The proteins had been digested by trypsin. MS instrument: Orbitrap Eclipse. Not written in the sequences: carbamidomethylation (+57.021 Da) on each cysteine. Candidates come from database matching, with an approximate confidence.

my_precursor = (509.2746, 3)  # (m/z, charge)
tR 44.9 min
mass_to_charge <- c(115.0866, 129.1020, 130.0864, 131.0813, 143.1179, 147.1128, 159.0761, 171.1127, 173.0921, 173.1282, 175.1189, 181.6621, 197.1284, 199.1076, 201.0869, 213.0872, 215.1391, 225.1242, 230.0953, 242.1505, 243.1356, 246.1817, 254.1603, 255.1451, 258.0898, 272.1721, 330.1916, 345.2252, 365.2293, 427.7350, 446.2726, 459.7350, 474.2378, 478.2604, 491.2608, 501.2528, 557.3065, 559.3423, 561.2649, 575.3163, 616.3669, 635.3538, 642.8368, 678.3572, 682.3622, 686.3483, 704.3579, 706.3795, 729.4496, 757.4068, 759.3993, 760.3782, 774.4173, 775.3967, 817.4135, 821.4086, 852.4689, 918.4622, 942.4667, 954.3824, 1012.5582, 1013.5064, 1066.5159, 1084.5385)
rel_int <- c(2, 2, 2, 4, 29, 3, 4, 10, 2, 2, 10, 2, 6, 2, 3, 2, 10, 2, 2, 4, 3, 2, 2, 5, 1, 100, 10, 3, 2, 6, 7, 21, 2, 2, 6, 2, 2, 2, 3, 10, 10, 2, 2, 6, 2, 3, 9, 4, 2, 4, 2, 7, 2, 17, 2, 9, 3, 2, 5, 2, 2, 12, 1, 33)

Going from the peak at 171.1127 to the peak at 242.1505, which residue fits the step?
They sit 71.0378 apart, and that matches alanine (A) (residue mass 71.0371).

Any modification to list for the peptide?
No, nothing to report.

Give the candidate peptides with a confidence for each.
GLAANRPTALSSDPR
Confidence in the match: very strong, 98%
Alternatives: -

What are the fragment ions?
a2+ 143.1179
b2+ 171.1127
y1+ 175.1189
b3+ 242.1505
y2-H2O+ 254.1603
y2-NH3+ 255.1451
y2+ 272.1721
y4+ 474.2378
y5+ 561.2649
y12++ 642.8368
y13++ 678.3572
b9+ 852.4689
Probable second peptide in the scan: ELAEETGLR, charge 2, m/z 509.26; its peaks: b2+ 243.1356, y3+ 345.2252, y4+ 446.2726, y5+ 575.3163, y6+ 704.3579, y7+ 775.3967